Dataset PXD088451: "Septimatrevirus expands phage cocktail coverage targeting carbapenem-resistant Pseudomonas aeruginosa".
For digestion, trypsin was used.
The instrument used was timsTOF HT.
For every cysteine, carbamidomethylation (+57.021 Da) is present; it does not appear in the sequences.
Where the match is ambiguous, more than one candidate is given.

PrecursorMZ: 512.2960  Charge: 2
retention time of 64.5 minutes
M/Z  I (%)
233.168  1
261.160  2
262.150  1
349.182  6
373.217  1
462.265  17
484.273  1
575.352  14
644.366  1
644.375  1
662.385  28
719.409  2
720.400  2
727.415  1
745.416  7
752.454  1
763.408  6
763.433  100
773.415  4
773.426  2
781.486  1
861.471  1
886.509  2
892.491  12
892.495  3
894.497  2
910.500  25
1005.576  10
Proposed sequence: IFTSLLSSR, probability 0.99
Mass error: +1.4 ppm
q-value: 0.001
Termini: one end was not made by the enzyme
Residues the ladder does not order: S8-R9
Peak annotations: 763.433 = y7, 662.385 = y6, 910.500 = y8, 462.265 = y4, 575.352 = y5, 892.491 = y8-18, 745.416 = y7-18, 349.182 = y3, 261.160 = b2, 262.150 = y2, 373.217 = y7-18(2+), 233.168 = a2, 644.375 = y6-18